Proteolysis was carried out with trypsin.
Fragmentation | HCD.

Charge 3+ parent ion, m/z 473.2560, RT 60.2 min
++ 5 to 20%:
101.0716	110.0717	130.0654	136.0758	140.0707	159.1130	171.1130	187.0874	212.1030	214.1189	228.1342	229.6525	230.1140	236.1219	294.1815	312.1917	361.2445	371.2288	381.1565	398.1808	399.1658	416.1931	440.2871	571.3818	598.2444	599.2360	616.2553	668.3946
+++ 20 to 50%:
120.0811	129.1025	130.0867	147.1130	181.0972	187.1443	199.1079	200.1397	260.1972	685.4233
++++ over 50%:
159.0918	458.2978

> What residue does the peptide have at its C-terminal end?
K = lysine.

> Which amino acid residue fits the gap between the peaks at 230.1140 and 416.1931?
Gap of 186.0791 observed, consistent with residue mass 186.0793 for tryptophan (W).

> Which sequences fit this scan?
QTWMSVNLPTIK (99%)

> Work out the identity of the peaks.
a1 101.0716, y1-H2O 129.1025, y1-NH3 130.0867, y1 147.1130, imm(W) 159.0918, internal PT-CO 171.1130, internal PT-H2O 181.0972, internal PT 199.1079, internal NL-CO 200.1397, b2-H2O 212.1030, internal VN 214.1189, internal NL 228.1342, y4 2+ 229.6525, b2 230.1140, y2 260.1972, internal LPT-H2O 294.1815, internal LPT 312.1917, y3 361.2445, b3-H2O 398.1808, b3-NH3 399.1658, b3 416.1931, y4-H2O 440.2871, y4 458.2978, y5 571.3818, b5-H2O 616.2553, y6-NH3 668.3946, y6 685.4233